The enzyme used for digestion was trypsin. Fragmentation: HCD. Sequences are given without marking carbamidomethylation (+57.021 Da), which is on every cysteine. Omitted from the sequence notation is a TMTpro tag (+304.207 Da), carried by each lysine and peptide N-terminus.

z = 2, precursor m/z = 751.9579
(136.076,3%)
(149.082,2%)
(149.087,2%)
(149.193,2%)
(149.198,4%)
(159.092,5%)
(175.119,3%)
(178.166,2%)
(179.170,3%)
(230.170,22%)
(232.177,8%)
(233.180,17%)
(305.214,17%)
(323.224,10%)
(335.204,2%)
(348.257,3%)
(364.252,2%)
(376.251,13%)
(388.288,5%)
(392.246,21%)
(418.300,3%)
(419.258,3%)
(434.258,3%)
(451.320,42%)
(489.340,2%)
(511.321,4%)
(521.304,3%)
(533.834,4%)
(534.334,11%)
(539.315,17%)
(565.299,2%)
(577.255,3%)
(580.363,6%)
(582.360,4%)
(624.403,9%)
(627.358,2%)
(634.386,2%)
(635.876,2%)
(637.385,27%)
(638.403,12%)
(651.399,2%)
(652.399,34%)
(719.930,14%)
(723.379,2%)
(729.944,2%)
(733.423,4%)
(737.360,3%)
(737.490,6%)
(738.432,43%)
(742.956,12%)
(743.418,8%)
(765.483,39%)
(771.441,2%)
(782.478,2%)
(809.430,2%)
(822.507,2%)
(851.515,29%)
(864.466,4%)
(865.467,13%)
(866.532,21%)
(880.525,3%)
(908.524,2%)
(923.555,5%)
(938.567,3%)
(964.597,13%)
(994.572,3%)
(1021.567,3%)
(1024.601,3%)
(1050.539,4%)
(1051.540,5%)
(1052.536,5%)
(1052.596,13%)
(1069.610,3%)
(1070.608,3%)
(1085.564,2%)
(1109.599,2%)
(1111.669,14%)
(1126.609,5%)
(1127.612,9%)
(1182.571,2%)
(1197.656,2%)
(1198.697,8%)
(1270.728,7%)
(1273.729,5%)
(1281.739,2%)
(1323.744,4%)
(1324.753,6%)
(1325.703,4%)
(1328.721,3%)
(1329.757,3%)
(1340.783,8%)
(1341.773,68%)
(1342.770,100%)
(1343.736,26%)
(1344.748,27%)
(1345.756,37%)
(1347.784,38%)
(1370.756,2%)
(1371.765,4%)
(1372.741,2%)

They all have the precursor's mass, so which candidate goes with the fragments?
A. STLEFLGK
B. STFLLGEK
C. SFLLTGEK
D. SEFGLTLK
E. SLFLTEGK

C, namely SFLLTGEK. b and y ions matched: 4 for A, 8 for B, 14 for C, 4 for D and 10 for E.

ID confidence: 99%
Fragment assignments:
y1: 451.320
y2: 580.363
y3: 637.385
y4: 738.432
y5: 851.515
y6: 964.597
y7: 1111.669
b1: 392.246
b2: 539.315
b3: 652.399
b4: 765.483
b5: 866.532
b6: 923.555
b7: 1052.596
b2-18: 521.304
b3-18: 634.386
a1: 364.252
a2: 511.321
a3: 624.403
a4: 737.490
a7: 1024.601
precursor-18(2+): 742.956
intact tag: 305.214